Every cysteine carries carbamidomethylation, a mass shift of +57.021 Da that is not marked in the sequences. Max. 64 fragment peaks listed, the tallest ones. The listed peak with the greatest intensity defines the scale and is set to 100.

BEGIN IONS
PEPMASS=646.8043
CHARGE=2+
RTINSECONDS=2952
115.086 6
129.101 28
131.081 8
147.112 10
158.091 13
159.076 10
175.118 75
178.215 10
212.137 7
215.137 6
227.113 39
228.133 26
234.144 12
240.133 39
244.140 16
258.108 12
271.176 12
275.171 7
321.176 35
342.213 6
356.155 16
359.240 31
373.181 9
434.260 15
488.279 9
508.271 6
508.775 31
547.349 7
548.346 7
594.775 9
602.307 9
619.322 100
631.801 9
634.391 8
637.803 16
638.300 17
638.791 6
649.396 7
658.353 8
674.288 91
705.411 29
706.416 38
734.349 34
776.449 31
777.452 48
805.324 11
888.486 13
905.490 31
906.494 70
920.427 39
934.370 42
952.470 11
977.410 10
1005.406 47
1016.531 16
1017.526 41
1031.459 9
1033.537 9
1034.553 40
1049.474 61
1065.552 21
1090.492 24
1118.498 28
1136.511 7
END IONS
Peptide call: SREWDMEALR - 0.99
PTMs: none | Elemental formula: C54H85N17O18S | Monoisotopic mass: 1291.5979 Da | Precursor error: -3.0 ppm | Source protein: Cytoskeleton-associated protein 4 (CKAP4, Q07065) | Residues: 302-311 | Stretches of unproven order: S1-R2
What each peak is: 175.12 is y1; 359.24 is y3; 488.28 is y4; 619.32 is y5; 734.35 is y6; 920.43 is y7; 1049.47 is y8; 244.14 is b2; 373.18 is b3; 674.29 is b5; 805.32 is b6; 934.37 is b7; 1005.41 is b8; 1118.50 is b9; 158.09 is y1-17; 271.18 is y2-17; 342.21 is y3-17; 1031.46 is y8-18; 594.78 is y9-17^2+; 227.11 is b2-17; 356.16 is b3-17; 977.41 is a8; 1090.49 is a9; 637.80 is parent-18^2+; 638.30 is parent-18^2+ iso1
Further peaks fit a co-eluting peptide: GTVQEAGTLLSSK (2+, m/z 645.85): 147.11 is y1; 159.08 is b2; 234.14 is y2; 321.18 is y3; 434.26 is y4; 705.41 is y7; 776.45 is y8; 905.49 is y9

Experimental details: Species sampled: Homo sapiens. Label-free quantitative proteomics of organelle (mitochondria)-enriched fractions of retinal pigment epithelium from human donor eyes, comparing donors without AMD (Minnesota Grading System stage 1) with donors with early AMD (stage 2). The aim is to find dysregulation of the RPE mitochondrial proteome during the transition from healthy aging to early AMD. Experimental condition: material: retinal pigment epithelium, organelle-enriched fraction; clinical group: early AMD (Minnesota Grading System stage 2). Protease used: trypsin. Data were collected on Orbitrap Fusion Lumos.